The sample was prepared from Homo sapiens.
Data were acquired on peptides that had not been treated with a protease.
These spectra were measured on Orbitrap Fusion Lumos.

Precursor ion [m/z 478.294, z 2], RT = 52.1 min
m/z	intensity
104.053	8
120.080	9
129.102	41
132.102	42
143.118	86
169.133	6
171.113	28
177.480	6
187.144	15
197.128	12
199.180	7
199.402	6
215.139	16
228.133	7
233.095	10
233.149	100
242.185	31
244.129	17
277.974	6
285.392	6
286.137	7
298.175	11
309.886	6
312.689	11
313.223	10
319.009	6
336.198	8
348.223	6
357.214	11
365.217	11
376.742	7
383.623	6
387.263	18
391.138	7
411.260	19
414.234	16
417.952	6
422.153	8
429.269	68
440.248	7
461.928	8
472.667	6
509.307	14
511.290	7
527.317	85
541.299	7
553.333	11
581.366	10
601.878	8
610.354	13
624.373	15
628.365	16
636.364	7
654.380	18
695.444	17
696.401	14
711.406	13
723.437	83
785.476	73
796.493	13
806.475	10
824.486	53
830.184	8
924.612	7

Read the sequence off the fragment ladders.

The precursor is at m/z 478.294, its charge is 2+, and its neutral mass is 954.573 Da.

y ions, from the C-terminus, starting at water plus a proton (19.018):
y1 132.102: +113.084 = L/I
y2 233.149: +101.047 = T
y4 429.269: +196.120 = a mass that would fit P + V
y ion 785.476: +356.207 = a gap that this step does not resolve
Step from the final y ion to the whole peptide (MH+): 170.10 = a mass that would fit A + V, or G + L/I

b series, N-terminal residue first, counted from a proton (1.007):
b2 171.113: +170.106 = a mass that would fit A + V, or G + L/I
b3 286.137: +115.024 = D
b4 414.234: +128.097 = K
b5 527.317: +113.083 = L/I
b6 624.373: +97.056 = P
b7 723.437: +99.064 = V
b8 824.486: +101.049 = T
Remainder from the last b ion to MH+ minus water: 113.08 = L/I

These singly charged ions give only part of the sequence: [170.106]DKLPVTL. L stands for leucine or isoleucine, which have the same mass.

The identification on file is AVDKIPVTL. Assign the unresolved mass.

The gap of 170.106 is AV, calculated 170.106.
Peptide mass: 954.575 Da (calculated).

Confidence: secure
Peak labels:
- 132.102: y1
- 143.118: a2
- 169.133: int PV-CO
- 171.113: b2
- 197.128: int PV
- 215.139: y2-H2O
- 233.149: y2
- 242.185: int KI
- 244.129: int DK
- 286.137: b3
- 298.175: int PVT
- 312.689: b6^2
- 357.214: int DKI
- 411.260: y4-H2O
- 414.234: b4
- 429.269: y4
- 509.307: b5-H2O
- 527.317: b5
- 624.373: b6
- 695.444: a7
- 723.437: b7
- 785.476: y7
- 796.493: a8
- 806.475: b8-H2O
- 824.486: b8